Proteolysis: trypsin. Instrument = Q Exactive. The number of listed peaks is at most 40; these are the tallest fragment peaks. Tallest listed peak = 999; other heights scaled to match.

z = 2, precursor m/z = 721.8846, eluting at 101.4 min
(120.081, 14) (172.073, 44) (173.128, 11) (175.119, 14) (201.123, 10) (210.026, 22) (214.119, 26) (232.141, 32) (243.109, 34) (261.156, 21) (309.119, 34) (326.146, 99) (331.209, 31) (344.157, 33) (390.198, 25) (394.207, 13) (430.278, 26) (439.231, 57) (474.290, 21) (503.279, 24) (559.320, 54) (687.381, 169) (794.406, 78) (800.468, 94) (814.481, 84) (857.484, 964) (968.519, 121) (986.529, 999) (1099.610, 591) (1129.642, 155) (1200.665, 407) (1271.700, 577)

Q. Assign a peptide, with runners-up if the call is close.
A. (carb)-QATLEGLQEVVGR (prob. 85%)

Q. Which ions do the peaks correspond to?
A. b1 at 172.073; y1 at 175.119; y2 at 232.141; b2 at 243.109; b3-18 at 326.146; y3 at 331.209; b3 at 344.157; y4 at 430.278; b4-18 at 439.231; y5 at 559.320; y6 at 687.381; y7 at 800.468; y8 at 857.484; y9-18 at 968.519; y9 at 986.529; y10 at 1099.610; y11 at 1200.665; y12 at 1271.700

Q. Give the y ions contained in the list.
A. y1, y2, y3, y4, y5, y6, y7, y8, y9, y10, y11 and y12.